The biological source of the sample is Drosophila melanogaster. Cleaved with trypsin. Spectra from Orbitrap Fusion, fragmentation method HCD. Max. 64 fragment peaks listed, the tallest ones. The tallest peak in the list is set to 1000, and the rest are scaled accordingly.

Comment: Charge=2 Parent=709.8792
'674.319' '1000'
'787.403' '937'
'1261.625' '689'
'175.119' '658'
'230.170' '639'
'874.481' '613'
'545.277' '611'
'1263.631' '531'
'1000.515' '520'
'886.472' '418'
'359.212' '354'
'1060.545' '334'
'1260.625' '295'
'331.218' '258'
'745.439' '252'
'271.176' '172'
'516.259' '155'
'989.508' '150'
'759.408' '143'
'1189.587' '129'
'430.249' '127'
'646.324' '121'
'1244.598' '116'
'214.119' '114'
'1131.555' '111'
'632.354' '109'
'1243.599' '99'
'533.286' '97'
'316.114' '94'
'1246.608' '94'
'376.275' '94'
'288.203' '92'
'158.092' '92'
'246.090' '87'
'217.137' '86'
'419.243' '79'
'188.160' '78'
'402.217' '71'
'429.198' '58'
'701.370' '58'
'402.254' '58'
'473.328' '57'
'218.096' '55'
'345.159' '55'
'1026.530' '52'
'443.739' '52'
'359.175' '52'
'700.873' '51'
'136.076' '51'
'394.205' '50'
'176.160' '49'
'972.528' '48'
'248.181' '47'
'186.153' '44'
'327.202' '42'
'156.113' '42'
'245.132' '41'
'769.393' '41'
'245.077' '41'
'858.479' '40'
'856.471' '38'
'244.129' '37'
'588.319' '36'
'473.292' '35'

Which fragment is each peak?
{"175.119": "y1", "288.203": "y2", "419.243": "y3", "533.286": "y4", "632.354": "y5", "745.439": "y6", "874.481": "y7", "989.508": "y8", "1060.545": "y9", "359.212": "b1", "430.249": "b2", "545.277": "b3", "674.319": "b4", "787.403": "b5", "886.472": "b6", "1000.515": "b7", "1131.555": "b8", "158.092": "y1-17", "271.176": "y2-17", "402.217": "y3-17", "516.259": "y4-17", "856.471": "y7-18", "769.393": "b5-18", "331.218": "a1", "402.254": "a2", "646.324": "a4", "759.408": "a5", "858.479": "a6", "700.873": "parent-18^2", "701.370": "parent-17^2", "214.119": "internal-VN", "217.137": "internal-MI-28", "218.096": "internal-NM-28", "245.077": "internal-DE", "245.132": "internal-MI", "246.090": "internal-NM", "316.114": "internal-ADE", "327.202": "internal-IVN", "345.159": "internal-VNM", "359.175": "internal-NMI", "429.198": "internal-ADEI", "230.170": "intact tag"}

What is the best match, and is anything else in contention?
(tmt)-EADEIVNMIR
Confidence in the match: 99%

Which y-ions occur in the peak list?
y1, y2, y3, y4, y5, y6, y7, y8 and y9.